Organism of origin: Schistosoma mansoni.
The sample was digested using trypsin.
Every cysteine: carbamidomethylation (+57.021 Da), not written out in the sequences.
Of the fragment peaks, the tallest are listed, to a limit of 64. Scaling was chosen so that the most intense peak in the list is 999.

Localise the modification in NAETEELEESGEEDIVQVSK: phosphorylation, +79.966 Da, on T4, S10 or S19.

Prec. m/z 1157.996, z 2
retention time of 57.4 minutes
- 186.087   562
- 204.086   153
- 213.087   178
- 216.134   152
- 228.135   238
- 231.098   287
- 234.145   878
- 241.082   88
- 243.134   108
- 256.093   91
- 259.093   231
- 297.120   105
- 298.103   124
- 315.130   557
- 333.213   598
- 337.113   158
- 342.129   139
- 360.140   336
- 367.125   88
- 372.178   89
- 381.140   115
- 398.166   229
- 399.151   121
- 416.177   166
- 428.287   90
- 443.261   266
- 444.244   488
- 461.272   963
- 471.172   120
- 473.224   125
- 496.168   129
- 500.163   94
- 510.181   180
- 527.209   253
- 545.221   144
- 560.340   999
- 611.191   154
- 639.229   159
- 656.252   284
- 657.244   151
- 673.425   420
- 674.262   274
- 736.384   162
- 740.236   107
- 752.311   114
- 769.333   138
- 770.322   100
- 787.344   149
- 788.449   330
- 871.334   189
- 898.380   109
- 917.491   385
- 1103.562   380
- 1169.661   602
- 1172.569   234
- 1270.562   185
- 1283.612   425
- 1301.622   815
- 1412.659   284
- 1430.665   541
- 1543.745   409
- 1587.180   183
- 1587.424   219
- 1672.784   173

The modified residue is S10: NAETEELEES[+79.9663]GEEDIVQVSK. S10 fits b_4 at 416.177, b_6 at 674.262 and y_11 at 1270.562; the alternative, T4, fails to. y_2 at 234.145, y_4 at 461.272 and y_5 at 560.340 will fit S10 but will not fit S19.

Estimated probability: 99%
Peak annotations: y_2 at 234.15, y_3 at 333.21, y_4 at 461.27, y_5 at 560.34, y_6 at 673.43, y_7 at 788.45, y_8 at 917.49, y_10 at 1103.56, y_11 at 1270.56, b_2 at 186.09, b_3 at 315.13, b_4 at 416.18, b_5 at 545.22, b_6 at 674.26, b_7 at 787.34, y_2-H2O at 216.13, y_4-H2O at 443.26, y_4-NH3 at 444.24, y_11-H3PO4 at 1172.57, y_12-H3PO4 at 1301.62, y_13-H3PO4 at 1430.67, y_14-H3PO4 at 1543.75, y_15-H3PO4 at 1672.78, b_3-H2O at 297.12, b_3-NH3 at 298.10, b_4-H2O at 398.17, b_4-NH3 at 399.15, b_5-H2O at 527.21, b_6-H2O at 656.25, b_7-H2O at 769.33, b_7-NH3 at 770.32, b_8-H2O at 898.38, ET-H2O internal at 213.09, VQ internal at 228.14, ET internal at 231.10, EE-H2O internal at 241.08, EL internal at 243.13, EE internal at 259.09, ETE-H2O internal at 342.13, ETE internal at 360.14, EEL internal at 372.18, TEEL internal at 473.22